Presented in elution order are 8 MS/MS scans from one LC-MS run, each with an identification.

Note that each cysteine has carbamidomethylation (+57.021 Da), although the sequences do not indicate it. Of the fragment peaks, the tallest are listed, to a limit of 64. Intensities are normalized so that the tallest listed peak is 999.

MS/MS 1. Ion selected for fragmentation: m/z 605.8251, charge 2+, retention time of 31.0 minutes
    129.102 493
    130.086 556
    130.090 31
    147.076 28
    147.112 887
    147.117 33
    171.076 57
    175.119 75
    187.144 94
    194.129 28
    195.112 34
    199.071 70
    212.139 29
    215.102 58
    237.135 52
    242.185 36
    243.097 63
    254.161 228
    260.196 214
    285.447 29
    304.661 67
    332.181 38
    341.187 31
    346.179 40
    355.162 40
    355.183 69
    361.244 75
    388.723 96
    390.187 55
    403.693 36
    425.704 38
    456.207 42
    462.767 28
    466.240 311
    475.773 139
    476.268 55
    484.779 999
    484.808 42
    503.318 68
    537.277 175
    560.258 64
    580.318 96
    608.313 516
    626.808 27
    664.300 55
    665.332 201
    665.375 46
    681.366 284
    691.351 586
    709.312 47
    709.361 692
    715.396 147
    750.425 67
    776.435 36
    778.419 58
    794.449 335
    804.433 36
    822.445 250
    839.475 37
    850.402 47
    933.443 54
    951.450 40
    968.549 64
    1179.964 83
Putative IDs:
1. [+26.0157]-TDPRPDAATIK: good, 85%
Interpreted peaks: [(129.102, "y1-H2O+"), (130.086, "y1-NH3+"), (147.112, "y1+"), (215.102, "a2+"), (242.185, "y2-H2O+"), (243.097, "b2+"), (260.196, "y2+"), (355.162, "internal PDAA"), (361.244, "y3+"), (390.187, "b7++"), (425.704, "b8++"), (456.207, "internal PDAAT"), (466.240, "internal DPRP"), (475.773, "y9-H2O++"), (476.268, "y9-NH3++"), (484.779, "y9++"), (503.318, "y5+"), (537.277, "internal PRPDA"), (608.313, "internal PRPDAA"), (715.396, "y7+"), (850.402, "b8+"), (933.443, "b9-H2O+"), (951.450, "b9+"), (968.549, "y9+")]

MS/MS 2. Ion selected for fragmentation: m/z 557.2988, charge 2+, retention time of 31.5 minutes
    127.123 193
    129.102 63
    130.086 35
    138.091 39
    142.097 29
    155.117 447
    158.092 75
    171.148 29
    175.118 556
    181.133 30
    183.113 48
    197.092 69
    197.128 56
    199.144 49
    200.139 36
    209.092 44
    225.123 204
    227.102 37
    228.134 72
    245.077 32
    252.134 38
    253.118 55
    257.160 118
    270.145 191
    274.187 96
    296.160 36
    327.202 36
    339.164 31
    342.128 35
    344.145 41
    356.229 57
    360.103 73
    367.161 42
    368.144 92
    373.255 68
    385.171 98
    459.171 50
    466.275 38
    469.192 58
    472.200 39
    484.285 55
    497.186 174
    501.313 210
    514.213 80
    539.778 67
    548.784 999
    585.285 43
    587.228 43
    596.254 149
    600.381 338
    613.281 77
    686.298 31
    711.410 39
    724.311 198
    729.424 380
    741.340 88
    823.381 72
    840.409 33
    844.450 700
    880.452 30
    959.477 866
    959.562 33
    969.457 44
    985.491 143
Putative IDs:
1. [+26.0157]-KDDEVQVVR: good, 90%
Interpreted peaks: [(127.123, "a1+"), (155.117, "b1+"), (158.092, "y1-NH3+"), (171.148, "internal VV-CO"), (175.118, "y1+"), (199.144, "internal VV"), (200.139, "internal VQ-CO"), (228.134, "internal VQ"), (245.077, "internal DE"), (252.134, "b2-H2O+"), (253.118, "b2-NH3+"), (257.160, "y2-NH3+"), (270.145, "b2+"), (274.187, "y2+"), (327.202, "internal VQV"), (344.145, "internal DEV"), (356.229, "y3-NH3+"), (360.103, "internal DDE"), (367.161, "b3-H2O+"), (368.144, "b3-NH3+"), (373.255, "y3+"), (385.171, "b3+"), (459.171, "internal DDEV"), (472.200, "internal DEVQ"), (484.285, "y4-NH3+"), (497.186, "b4-NH3+"), (501.313, "y4+"), (514.213, "b4+"), (548.784, "prec-NH3++"), (585.285, "a5+"), (596.254, "b5-NH3+"), (600.381, "y5+"), (613.281, "b5+"), (711.410, "y6-H2O+"), (724.311, "b6-NH3+"), (729.424, "y6+"), (741.340, "b6+"), (823.381, "b7-NH3+"), (840.409, "b7+"), (844.450, "y7+"), (959.477, "y8+")]

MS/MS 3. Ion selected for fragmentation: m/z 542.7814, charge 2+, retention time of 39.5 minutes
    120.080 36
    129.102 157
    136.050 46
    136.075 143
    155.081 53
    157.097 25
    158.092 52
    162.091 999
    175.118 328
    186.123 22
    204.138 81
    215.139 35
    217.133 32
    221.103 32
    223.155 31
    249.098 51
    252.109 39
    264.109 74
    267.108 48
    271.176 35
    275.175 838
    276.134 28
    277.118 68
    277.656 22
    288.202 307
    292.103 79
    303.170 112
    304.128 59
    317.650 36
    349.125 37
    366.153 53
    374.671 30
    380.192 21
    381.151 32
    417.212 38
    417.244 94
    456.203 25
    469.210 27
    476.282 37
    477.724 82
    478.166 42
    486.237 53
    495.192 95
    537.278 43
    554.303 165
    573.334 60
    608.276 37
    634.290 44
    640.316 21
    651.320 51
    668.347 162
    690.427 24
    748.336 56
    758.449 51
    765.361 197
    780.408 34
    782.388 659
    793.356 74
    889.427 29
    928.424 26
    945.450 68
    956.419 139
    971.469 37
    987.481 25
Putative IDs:
1. [+26.0157]-LYNNHEIR: good, 85%
Interpreted peaks: [(136.075, "imm(Y)"), (158.092, "y1-NH3+"), (175.118, "y1+"), (249.098, "internal HE-H2O"), (252.109, "internal NH"), (267.108, "internal HE"), (271.176, "y2-NH3+"), (275.175, "a2+"), (277.656, "y4++"), (288.202, "y2+"), (303.170, "b2+"), (366.153, "internal NNH"), (380.192, "internal HEI"), (381.151, "internal NHE"), (417.212, "b3+"), (417.244, "y3+"), (495.192, "internal NNHE"), (537.278, "y4-NH3+"), (554.303, "y4+"), (651.320, "y5-NH3+"), (668.347, "y5+"), (765.361, "y6-NH3+"), (782.388, "y6+"), (928.424, "y7-NH3+"), (945.450, "y7+")]

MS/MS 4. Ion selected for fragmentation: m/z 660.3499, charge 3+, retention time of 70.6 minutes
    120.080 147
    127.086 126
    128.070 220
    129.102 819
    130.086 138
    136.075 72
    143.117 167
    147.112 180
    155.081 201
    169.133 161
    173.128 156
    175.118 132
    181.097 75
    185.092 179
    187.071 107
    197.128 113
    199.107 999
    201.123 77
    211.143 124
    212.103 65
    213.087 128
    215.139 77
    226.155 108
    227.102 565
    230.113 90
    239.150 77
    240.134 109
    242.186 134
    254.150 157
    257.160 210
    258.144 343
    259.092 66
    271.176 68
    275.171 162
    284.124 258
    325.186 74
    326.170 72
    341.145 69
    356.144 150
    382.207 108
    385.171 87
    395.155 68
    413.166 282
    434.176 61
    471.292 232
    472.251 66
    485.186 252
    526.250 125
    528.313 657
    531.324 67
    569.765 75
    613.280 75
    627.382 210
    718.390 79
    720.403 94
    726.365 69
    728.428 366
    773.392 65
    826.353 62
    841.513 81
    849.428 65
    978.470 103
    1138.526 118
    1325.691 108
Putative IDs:
1. [+26.0157]-EAGELKPEEEITVGPVQK: good, 90%
Interpreted peaks: [(127.086, "internal GP-CO"), (128.070, "a1+"), (129.102, "y1-H2O+"), (130.086, "y1-NH3+"), (147.112, "y1+"), (155.081, "internal GP"), (169.133, "internal PV-CO"), (173.128, "internal TV-CO"), (187.071, "internal GE"), (197.128, "internal PV"), (199.107, "a2+"), (201.123, "internal TV"), (215.139, "internal IT"), (226.155, "internal KP"), (227.102, "b2+"), (242.186, "internal LK"), (254.150, "internal VGP"), (257.160, "y2-H2O+"), (258.144, "y2-NH3+"), (259.092, "internal EE"), (275.171, "y2+"), (284.124, "b3+"), (325.186, "internal PVQ"), (356.144, "internal PEE"), (382.207, "internal GPVQ"), (385.171, "a4+"), (395.155, "b4-H2O+"), (413.166, "b4+"), (471.292, "y4+"), (485.186, "internal PEEE"), (526.250, "b5+"), (528.313, "y5+"), (569.765, "b10++"), (627.382, "y6+"), (718.390, "y13-H2O++"), (726.365, "b13++"), (728.428, "y7+"), (841.513, "y8+"), (1138.526, "b10+"), (1325.691, "y12+")]

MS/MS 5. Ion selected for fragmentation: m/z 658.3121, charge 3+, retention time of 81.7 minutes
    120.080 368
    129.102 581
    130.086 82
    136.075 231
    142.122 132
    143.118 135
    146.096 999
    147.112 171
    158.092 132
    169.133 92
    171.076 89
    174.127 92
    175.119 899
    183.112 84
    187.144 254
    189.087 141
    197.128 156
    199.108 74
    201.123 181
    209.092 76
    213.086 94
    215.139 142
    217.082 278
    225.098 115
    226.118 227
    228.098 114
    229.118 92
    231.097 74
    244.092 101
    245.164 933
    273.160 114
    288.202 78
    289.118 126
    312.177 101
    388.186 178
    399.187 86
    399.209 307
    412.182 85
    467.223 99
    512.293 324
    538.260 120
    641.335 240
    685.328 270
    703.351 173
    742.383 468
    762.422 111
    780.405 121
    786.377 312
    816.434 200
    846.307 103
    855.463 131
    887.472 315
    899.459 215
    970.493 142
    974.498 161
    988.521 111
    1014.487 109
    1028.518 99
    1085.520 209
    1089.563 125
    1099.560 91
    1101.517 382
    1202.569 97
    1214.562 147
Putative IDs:
1. [+26.0157]-VFDENKEDDLTELSHR: good, 90%
Interpreted peaks: [(120.080, "imm(F)"), (158.092, "y1-NH3+"), (175.119, "y1+"), (245.164, "a2+"), (273.160, "b2+"), (312.177, "y2+"), (388.186, "b3+"), (399.209, "y3+"), (467.223, "internal ELSH"), (512.293, "y4+"), (641.335, "y5+"), (742.383, "y6+"), (855.463, "y7+"), (970.493, "y8+"), (1085.520, "y9+"), (1214.562, "y10+")]

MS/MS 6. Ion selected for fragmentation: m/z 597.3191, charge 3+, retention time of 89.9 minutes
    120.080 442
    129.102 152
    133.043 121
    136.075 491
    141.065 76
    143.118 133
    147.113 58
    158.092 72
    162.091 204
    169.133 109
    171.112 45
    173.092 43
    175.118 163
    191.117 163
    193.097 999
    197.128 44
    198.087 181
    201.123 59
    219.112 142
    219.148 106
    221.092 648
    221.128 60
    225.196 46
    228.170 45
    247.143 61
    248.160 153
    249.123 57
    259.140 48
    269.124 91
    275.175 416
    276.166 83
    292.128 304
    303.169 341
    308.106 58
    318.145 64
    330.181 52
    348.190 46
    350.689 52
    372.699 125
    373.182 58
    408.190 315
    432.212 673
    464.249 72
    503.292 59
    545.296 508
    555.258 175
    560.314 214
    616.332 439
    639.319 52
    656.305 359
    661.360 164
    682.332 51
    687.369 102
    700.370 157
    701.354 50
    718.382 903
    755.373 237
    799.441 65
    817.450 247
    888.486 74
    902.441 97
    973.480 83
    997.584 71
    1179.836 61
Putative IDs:
1. [+26.0157]-IYELAAGGTAVGTGLNTR: good, 90%
Interpreted peaks: [(136.075, "imm(Y)"), (143.118, "internal AV-CO"), (158.092, "y1-NH3+"), (171.112, "internal AV"), (173.092, "internal TA"), (175.118, "y1+"), (259.140, "y2-NH3+"), (275.175, "a2+"), (276.166, "y2+"), (303.169, "b2+"), (350.689, "y7-H2O++"), (373.182, "y3-NH3+"), (432.212, "b3+"), (503.292, "y4+"), (545.296, "b4+"), (560.314, "y5+"), (616.332, "b5+"), (661.360, "y6+"), (687.369, "b6+"), (700.370, "y7-H2O+"), (701.354, "y7-NH3+"), (718.382, "y7+"), (799.441, "y8-H2O+"), (817.450, "y8+"), (888.486, "y9+")]

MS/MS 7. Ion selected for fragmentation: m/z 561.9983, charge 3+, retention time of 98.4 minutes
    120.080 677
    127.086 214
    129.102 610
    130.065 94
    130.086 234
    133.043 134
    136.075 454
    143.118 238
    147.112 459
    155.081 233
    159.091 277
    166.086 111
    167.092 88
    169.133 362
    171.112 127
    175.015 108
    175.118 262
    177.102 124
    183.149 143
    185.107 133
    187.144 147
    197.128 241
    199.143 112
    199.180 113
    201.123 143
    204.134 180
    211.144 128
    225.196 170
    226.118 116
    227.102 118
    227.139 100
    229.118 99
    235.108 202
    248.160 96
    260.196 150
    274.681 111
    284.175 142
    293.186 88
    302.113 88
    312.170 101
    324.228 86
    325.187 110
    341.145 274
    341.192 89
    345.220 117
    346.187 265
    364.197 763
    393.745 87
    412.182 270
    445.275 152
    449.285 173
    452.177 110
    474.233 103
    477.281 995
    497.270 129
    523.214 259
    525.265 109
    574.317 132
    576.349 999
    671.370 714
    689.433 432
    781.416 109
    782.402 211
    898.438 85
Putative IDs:
1. [+26.0157]-ISHLVLPVQPENALK: good, 90%
Interpreted peaks: [(129.102, "y1-H2O+"), (130.086, "y1-NH3+"), (147.112, "y1+"), (169.133, "internal PV-CO"), (183.149, "internal LP-CO"), (197.128, "internal PV"), (199.143, "a2+"), (211.144, "internal LP"), (226.118, "internal QP"), (227.102, "internal PE"), (227.139, "b2+"), (260.196, "y2+"), (325.187, "internal PVQ"), (341.145, "internal PEN"), (345.220, "b6++"), (346.187, "b3-H2O+"), (364.197, "b3+"), (393.745, "b7++"), (412.182, "internal PENA"), (445.275, "y4+"), (449.285, "a4+"), (477.281, "b4+"), (525.265, "internal PENAL"), (574.317, "y5+"), (576.349, "b5+"), (671.370, "y6+"), (689.433, "b6+"), (781.416, "y7-H2O+"), (782.402, "y7-NH3+")]

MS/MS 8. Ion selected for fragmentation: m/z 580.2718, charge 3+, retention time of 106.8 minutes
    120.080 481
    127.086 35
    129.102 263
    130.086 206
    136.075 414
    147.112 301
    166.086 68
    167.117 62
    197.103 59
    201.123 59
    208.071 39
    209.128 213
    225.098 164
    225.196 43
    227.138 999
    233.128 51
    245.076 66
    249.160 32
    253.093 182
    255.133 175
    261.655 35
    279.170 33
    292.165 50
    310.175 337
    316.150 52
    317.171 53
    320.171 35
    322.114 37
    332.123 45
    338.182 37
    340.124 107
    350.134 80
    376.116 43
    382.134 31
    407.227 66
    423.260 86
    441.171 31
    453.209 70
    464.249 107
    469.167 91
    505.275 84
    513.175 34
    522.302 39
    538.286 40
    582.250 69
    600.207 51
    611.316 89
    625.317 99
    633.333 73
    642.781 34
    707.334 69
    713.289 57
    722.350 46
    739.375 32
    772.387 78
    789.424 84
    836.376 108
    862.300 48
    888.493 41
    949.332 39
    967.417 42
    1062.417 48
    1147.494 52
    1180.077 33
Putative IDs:
1. [+26.0157]-DLISHDEMFSDIYK: good, 85%
Interpreted peaks: [(120.080, "imm(F)"), (129.102, "y1-H2O+"), (130.086, "y1-NH3+"), (136.075, "imm(Y)"), (147.112, "y1+"), (197.103, "internal SH-CO"), (201.123, "internal IS"), (225.098, "internal SH"), (227.138, "a2+"), (245.076, "internal DE"), (253.093, "internal HD"), (255.133, "b2+"), (292.165, "y2-H2O+"), (310.175, "y2+"), (316.150, "internal SDI"), (320.171, "internal ISH-H2O"), (322.114, "internal SHD-H2O"), (332.123, "internal FSD-H2O"), (338.182, "internal ISH"), (340.124, "internal SHD"), (350.134, "internal FSD"), (376.116, "internal DEM"), (382.134, "internal HDE"), (423.260, "y3+"), (453.209, "internal ISHD"), (469.167, "internal SHDE"), (513.175, "internal HDEM"), (538.286, "y4+"), (625.317, "y5+"), (642.781, "y10++"), (707.334, "b6+"), (772.387, "y6+"), (836.376, "b7+"), (967.417, "b8+"), (1147.494, "y9+")]

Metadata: The biological source of the sample is Homo sapiens. The sample: strain: OCI-AML5; material: cells. The proteins underwent trypsin digestion. Mass spectrometer Q Exactive HF, fragmentation HCD.